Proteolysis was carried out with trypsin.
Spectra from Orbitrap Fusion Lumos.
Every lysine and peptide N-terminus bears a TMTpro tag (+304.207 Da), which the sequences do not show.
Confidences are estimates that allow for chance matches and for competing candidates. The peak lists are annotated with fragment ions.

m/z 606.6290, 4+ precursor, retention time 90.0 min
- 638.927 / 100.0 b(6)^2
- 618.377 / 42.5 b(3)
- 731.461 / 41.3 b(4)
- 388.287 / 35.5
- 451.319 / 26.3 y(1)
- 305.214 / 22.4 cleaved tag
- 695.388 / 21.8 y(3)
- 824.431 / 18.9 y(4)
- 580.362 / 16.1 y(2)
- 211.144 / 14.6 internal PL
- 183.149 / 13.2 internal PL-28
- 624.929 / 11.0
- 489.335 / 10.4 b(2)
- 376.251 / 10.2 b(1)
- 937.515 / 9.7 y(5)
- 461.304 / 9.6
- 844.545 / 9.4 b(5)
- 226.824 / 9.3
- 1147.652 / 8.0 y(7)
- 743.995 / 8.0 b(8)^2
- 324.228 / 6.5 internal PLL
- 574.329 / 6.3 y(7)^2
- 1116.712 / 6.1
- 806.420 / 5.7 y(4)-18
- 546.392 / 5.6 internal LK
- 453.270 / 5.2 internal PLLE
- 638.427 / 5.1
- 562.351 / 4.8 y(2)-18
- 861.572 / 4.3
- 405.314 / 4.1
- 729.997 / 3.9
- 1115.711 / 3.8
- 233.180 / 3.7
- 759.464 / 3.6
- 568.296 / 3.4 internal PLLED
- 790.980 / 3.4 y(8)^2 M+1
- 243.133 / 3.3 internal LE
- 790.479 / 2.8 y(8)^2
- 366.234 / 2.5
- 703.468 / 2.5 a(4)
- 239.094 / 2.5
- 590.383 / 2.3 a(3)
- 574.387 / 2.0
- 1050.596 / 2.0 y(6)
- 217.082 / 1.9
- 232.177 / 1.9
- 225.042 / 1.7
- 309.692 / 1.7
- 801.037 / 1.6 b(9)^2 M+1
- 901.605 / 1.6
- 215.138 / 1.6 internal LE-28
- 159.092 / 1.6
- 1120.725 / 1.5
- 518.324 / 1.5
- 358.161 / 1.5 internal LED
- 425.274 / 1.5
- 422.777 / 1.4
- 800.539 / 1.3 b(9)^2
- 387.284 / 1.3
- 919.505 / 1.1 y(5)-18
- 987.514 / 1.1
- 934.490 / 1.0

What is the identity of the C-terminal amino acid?
That is lysine (K).

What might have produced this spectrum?
ALELLKPLLEDEK, probability 99%

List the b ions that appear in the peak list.
b1, b2, b3, b4, b5, b6, b8 and b9.

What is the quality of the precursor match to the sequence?
The expected m/z is 606.6290, making the error 0.0 ppm.

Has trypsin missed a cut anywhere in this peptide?
None were missed.